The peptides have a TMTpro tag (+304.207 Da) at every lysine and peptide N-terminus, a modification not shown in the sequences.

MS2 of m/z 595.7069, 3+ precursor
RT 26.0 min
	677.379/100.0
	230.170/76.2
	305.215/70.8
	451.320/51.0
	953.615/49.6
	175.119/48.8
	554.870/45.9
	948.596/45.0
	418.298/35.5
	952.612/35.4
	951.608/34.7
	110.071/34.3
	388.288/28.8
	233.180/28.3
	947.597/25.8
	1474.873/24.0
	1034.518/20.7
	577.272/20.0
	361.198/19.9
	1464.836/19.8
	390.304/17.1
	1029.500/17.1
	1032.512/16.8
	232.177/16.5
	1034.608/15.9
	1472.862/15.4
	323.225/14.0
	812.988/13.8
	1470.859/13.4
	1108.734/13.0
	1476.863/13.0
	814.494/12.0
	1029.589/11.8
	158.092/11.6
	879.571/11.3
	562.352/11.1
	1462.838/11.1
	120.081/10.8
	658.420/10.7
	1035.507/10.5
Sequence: LGSDPQKK, probability 99%
Modified residues: only the fixed ones
Formula: C61[13C]21H140N14[15N]6O22
Monoisotopic mass: 1784.0978 Da
Precursor mass error: +0.6 ppm
Bonds covered: 4 of 7
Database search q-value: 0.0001
Source protein: Cytosolic non-specific dipeptidase (CNDP2, Q96KP4)
Protein positions: 85-92
Neutral mass: 1784.099 Da
Order not fixed by the main ion series: G2-S3, P5-K7
Peak identities:
  677.379 b4
  305.215 tag ion
  451.320 y1
  554.870 y4^2
  418.298 b1
  390.304 a1
  1108.734 y4
  562.352 b3
  658.420 int. PQK

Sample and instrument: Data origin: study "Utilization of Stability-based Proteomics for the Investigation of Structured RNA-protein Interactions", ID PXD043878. Sample: Homo sapiens. The sample: strain: LNCaP; material: nuclear lysate. The protein sample was treated with trypsin for digestion. Acquisition: HCD on Orbitrap Exploris 480.